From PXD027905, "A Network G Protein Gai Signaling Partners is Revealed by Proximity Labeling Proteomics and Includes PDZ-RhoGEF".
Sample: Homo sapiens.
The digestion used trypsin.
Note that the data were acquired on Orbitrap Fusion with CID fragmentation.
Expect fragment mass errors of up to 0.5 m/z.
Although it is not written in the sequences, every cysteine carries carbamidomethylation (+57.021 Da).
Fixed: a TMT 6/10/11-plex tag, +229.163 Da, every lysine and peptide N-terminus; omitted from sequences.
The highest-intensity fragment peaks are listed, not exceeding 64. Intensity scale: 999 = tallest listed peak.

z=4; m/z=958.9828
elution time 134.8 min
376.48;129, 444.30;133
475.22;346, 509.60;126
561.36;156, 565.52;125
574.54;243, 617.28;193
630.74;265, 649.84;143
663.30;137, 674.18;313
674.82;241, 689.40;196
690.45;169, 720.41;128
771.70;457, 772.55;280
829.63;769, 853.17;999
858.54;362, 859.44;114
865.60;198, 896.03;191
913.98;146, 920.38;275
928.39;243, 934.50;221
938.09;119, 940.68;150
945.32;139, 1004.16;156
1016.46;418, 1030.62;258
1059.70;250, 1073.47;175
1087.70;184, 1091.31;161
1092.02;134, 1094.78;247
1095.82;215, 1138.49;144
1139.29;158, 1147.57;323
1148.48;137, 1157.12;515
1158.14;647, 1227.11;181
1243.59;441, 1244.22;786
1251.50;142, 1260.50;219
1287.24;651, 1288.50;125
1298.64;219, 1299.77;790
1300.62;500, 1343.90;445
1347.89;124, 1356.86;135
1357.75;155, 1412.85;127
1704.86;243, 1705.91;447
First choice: ESSPSDDSIISPLSEDSQAEAEGVFVSPNKPR (90%)
Molecular formula: C158[13C]8H264N40[15N]2O61
Calculated mass: 3831.9056 Da
Matched intensity: 27%
Cleavages seen: 7 of 31
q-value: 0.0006
From protein: Actin remodeling regulator NHS (NHS, Q6T4R5)
Species: Homo sapiens
Residues the ladder does not order: E1-I9, P12-L13, S14-E15, S17-Q18, A19-R32
Labelled peaks:
689.40	a5
829.63	y21+++
858.54	y22+++
865.60	y14++
945.32	b16++
1016.46	b8-H2O
1030.62	y17++
1138.49	y19++
1147.57	b9
1148.48	b9 iso1
1243.59	y21++ or b22-H2O++
1260.50	b10
1287.24	y22++
1343.90	y23++